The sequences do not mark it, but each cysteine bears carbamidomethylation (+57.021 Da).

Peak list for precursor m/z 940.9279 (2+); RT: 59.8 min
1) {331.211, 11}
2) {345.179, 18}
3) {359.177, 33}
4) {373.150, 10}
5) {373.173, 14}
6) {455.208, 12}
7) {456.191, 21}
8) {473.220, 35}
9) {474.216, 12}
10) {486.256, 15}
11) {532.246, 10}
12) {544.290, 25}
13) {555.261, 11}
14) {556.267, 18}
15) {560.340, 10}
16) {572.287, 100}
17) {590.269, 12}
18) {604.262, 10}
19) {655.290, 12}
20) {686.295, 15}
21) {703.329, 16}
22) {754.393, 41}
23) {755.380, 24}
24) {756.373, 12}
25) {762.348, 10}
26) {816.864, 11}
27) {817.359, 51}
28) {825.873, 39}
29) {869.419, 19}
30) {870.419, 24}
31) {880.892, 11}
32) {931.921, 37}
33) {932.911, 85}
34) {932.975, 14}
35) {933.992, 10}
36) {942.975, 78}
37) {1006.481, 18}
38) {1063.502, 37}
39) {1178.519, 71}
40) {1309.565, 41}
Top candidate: MVQNVMN(+0.98)GHDFFEGVR
Reliability: 99%
Mods: deamidation on N7; Calculated monoisotopic mass: 1879.8345 Da; Share of listed intensity explained: 62%; Backbone bonds with an ion: 10 of 15; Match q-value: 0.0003; Observed mass: 1879.841 Da
Interpreted peaks:
331.211	y3
359.177	b3
455.208	b4-H2O
456.191	b4-NH3
473.220	b4
544.290	a5
555.261	b5-NH3
572.287	b5
655.290	y11(2+)
686.295	b6-NH3
703.329	b6
754.393	y6
816.864	y14-H2O(2+)
817.359	y14-NH3(2+)
825.873	y14(2+)
869.419	y7
931.921	parent-H2O(2+)
1006.481	y8
1063.502	y9
1178.519	y10
1309.565	y11

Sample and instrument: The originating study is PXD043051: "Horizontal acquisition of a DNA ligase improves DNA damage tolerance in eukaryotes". The biological source of the sample is Adineta vaga. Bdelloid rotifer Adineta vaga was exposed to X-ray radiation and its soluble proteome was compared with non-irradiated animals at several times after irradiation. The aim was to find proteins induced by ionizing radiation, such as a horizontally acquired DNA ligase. Conditions of this sample: material: whole animal soluble protein extract. Proteins were digested with trypsin. What were the spectra measured on? timsTOF Pro.